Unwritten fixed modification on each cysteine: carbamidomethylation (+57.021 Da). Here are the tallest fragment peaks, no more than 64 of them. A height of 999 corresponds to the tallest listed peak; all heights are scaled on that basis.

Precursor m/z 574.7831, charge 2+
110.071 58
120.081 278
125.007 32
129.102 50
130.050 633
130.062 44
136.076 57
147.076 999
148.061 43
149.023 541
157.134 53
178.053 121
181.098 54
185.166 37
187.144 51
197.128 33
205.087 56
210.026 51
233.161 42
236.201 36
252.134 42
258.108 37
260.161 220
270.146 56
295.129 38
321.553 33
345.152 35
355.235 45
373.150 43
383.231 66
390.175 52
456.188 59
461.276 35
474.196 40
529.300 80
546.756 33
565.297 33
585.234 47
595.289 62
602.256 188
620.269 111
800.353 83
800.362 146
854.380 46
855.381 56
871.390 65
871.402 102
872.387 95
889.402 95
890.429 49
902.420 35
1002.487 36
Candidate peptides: {"QNFTEPTAIQ": "70%"}
Matched peaks: 120.081: Imm-F, 130.050: y1-NH3, 147.076: y1, 252.134: int PTA-H2O, 260.161: y2, 270.146: int PTA, 373.150: b3-NH3, 383.231: int PTAI, 390.175: b3, 474.196: b4-NH3, 529.300: y5, 602.256: b5-H2O, 620.269: b5, 800.362: b7-H2O, 871.390: b8-H2O, 872.387: b8-NH3, 889.402: b8, 1002.487: b9

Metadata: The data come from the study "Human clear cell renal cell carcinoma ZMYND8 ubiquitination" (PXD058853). The sample was prepared from Homo sapiens. The study asks how the ubiquitin ligase adaptor SPOP modifies ZMYND8 in clear cell renal cell carcinoma and drives mTOR inhibitor resistance. For this dataset, tagged ZMYND8 was co-expressed with ubiquitin and SPOP in 293T cells and immunopurified (anti-HA or anti-Flag) to map ubiquitination sites. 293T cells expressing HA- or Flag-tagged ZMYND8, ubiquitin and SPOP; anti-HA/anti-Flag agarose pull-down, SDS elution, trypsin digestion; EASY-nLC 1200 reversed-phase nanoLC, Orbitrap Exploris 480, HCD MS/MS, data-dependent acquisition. Sample conditions: strain: HEK293T; material: cell lysate immunoprecipitate; genotype: overexpression of tagged ZMYND8, ubiquitin and SPOP. The digestion used trypsin. Processing: isotope clusters collapsed and converted to charge 1; other peaks left as measured.